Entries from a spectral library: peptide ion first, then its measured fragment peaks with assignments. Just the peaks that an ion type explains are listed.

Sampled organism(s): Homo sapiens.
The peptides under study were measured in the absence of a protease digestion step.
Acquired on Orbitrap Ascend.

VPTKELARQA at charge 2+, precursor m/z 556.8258
169.134	2	a2
197.128	2	b2
298.177	1	b3
327.203	2	internal PTK
408.240	2	y7++
445.252	2	y4
449.762	2	y8-H2O++
458.766	4	y8++
498.285	1	y9-H2O++
687.379	11	y6
815.473	6	y7
916.524	16	y8
1013.581	39	y9
1112.643	100	precursor
Est. probability: 0.99

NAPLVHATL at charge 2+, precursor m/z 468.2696
110.071	4	immonium H
158.093	28	a2
183.149	6	internal PL-CO
186.087	6	b2
209.104	9	internal HA
211.145	3	internal PL
233.150	5	y2
237.136	3	internal VH
308.172	3	internal VHA
378.214	3	b4-H2O
423.236	5	y4-H2O
441.246	14	y4
447.272	11	internal PLVH
518.309	22	internal PLVHA
522.304	5	y5-H2O
540.315	8	y5
619.357	26	internal PLVHAT
635.390	2	y6-H2O
653.399	8	y6
732.441	26	y7-H2O
750.452	100	y7
Est. probability: 0.99